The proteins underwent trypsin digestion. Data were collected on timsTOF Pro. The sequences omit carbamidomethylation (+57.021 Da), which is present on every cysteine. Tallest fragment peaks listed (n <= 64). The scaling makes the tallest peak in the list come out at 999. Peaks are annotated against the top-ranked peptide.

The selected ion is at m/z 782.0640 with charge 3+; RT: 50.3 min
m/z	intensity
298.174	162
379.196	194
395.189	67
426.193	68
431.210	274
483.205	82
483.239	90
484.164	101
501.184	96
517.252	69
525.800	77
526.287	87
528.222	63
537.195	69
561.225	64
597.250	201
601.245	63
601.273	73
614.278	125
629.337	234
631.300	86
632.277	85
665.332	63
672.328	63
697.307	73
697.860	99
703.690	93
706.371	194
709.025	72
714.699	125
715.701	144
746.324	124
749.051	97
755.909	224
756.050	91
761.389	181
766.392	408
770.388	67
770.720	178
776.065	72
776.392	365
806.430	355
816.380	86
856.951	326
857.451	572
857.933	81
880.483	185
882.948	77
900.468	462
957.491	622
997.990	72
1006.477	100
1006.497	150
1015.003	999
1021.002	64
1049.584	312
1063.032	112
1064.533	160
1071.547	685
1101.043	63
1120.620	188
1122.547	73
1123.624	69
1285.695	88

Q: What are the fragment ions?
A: 298.17 b3-H2O; 379.20 y3; 431.21 b4; 528.22 b5-NH3; 614.28 b6-H2O; 629.34 y5; 632.28 b6; 697.86 y12-NH3++; 706.37 y12++; 714.70 y19+++; 755.91 y13++; 766.39 y6; 776.07 prec-H2O+++; 776.39 prec-NH3+++; 806.43 y14++; 856.95 y15++; 857.45 y15++ isotope; 900.47 y16++; 957.49 y17++; 1006.50 y18-NH3++; 1015.00 y18++; 1049.58 y9; 1063.03 y19-NH3++; 1071.55 y19++; 1120.62 y10

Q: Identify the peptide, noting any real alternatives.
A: TTLDNSTTVQYAGLLHHLTMK (prob. 99%)